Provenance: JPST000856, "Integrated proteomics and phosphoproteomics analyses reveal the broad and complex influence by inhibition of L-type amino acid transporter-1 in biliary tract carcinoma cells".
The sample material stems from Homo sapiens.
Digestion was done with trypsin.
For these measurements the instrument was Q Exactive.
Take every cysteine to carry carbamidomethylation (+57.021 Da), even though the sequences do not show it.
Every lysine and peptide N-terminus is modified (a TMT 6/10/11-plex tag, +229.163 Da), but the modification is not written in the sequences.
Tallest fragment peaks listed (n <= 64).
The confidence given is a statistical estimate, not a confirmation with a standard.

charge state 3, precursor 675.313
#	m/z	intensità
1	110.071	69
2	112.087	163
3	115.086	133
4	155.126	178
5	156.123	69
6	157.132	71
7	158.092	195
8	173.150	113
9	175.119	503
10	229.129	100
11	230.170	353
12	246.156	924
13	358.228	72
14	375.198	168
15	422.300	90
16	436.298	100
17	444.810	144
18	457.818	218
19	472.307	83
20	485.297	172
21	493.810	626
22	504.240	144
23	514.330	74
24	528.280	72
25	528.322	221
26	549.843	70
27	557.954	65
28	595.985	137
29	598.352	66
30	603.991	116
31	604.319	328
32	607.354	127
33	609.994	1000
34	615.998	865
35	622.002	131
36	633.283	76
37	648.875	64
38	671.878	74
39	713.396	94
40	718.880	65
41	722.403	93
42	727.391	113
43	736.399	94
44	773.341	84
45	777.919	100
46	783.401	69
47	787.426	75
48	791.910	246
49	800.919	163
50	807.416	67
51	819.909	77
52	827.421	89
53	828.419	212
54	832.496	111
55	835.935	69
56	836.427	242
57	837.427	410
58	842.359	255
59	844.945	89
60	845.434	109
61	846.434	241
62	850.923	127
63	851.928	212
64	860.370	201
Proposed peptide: QRKDS[+79.9663]AS[+79.9663]EEEAR (confidence 99%)
Modifications: phosphorylation on S5 and phosphorylation on S7; Chemical formula: C70[13C]8H134N22[15N]2O34P2; Matched intensity: 36%; From protein: Cell growth-regulating nucleolar protein (LYAR, Q9NX58); Location: 254-265; Protein's organism: Homo sapiens; Neutral mass: 2022.917 Da
Annotated peaks: 112.087 is immonium R-NH3 | 158.092 is y1-NH3 | 175.119 is y1 | 229.129 is y2-NH3 | 230.170 is intact tag | 246.156 is y2 | 358.228 is b1 | 375.198 is y3 | 436.298 is b3^2+ | 485.297 is b4-NH3^2+ | 493.810 is b4^2+ | 504.240 is y4 | 514.330 is b2 | 528.322 is b5-H3PO4^2+ | 604.319 is b6-NH3^2+ | 633.283 is y5 | 773.341 is y7-H3PO4